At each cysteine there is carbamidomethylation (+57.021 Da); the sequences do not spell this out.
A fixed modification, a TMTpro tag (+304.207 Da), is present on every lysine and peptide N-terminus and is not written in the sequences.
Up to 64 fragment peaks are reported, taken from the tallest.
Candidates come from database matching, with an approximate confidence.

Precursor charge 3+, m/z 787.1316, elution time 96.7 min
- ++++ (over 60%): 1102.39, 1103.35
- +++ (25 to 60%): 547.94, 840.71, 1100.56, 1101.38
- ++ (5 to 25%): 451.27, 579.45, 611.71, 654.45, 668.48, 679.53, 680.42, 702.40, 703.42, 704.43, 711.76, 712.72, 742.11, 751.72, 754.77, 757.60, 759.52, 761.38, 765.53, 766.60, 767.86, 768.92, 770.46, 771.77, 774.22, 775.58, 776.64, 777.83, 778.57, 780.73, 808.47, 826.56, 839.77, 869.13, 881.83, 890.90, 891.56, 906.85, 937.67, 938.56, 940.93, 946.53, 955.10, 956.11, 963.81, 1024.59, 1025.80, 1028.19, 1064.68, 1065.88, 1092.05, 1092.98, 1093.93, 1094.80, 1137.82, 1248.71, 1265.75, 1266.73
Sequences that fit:
- ELKDQLSEQTQK [near certain]
Mass error: +6.5 ppm
Share of listed intensity explained: 25%
Taxon: Homo sapiens
Ion assignments:
451.27  y1
579.45  y2
680.42  y3
808.47  y4
937.67  y5
1024.59  y6
1137.82  y7
1265.75  y8
963.81  y11++
547.94  b4++
668.48  b6++
840.71  b9++
890.90  b10++
1248.71  y8-NH3
938.56  y5 isotope
1266.73  y8 isotope

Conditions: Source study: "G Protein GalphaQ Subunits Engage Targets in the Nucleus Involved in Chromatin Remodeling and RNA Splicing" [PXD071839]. The sample was obtained from Homo sapiens. Sample conditions: strain: HEK293A; material: cells; extract: streptavidin pulldown of biotinylated proteins; multiplexed conditions: Galphaq(Q209L)-TurboID, Galphaq(wild type)-TurboID, TurboID-CaaX control. Enzyme: trypsin. The measurements used Orbitrap Fusion as the mass spectrometer and CID for fragmentation. Low-resolution MS/MS; allow 0.5 m/z on fragment masses.